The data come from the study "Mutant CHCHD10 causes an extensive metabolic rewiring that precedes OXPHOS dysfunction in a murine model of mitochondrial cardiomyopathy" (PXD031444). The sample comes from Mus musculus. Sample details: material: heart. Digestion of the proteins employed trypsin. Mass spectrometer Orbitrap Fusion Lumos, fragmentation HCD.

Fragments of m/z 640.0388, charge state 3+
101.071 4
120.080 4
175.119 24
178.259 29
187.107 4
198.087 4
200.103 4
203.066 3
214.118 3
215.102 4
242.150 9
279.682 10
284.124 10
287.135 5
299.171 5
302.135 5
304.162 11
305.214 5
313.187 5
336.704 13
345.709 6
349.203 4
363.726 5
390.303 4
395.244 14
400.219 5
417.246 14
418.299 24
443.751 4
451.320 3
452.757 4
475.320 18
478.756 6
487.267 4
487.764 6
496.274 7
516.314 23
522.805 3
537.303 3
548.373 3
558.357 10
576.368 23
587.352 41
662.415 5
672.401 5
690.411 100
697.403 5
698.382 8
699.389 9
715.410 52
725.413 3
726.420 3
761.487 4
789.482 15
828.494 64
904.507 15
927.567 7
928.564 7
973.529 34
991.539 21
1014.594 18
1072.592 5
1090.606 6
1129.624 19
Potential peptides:
#1 (tmtpro)-LGTNVDSVLQAVIER, probability 99%
Mods: a TMTpro tag on the N-terminus
Intensity explained: 82%
Cleavages seen: 14 of 14
Source protein: Translation factor Guf1, mitochondrial (Guf1, Q8C3X4)
Position in protein: 210-224
Neutral mass: 1917.095 Da
Residues the ladder does not order: none
Annotated peaks: {"175.119": "y1", "304.162": "y2", "417.246": "y3", "516.314": "y4", "587.352": "y5", "715.410": "y6", "828.494": "y7", "927.567": "y8", "1014.594": "y9", "1129.624": "y10", "418.299": "b1", "475.320": "b2", "576.368": "b3", "690.411": "b4", "789.482": "b5", "904.507": "b6", "991.539": "b7", "1090.606": "b8", "287.135": "y2-NH3", "400.219": "y3-NH3", "697.403": "y6-H2O", "698.382": "y6-NH3", "349.203": "y6-H2O^2+", "558.357": "b3-H2O", "672.401": "b4-H2O", "973.529": "b7-H2O", "1072.592": "b8-H2O", "390.303": "a1", "548.373": "a3", "662.415": "a4", "761.487": "a5", "187.107": "int SV", "200.103": "int QA", "203.066": "int DS", "214.118": "int NV", "215.102": "int VD", "242.150": "int LQ", "284.124": "int VDS-H2O", "299.171": "int QAV", "302.135": "int VDS", "313.187": "int LQA", "101.071": "imm. Q", "305.214": "intact tag", "928.564": "y8 isotope"}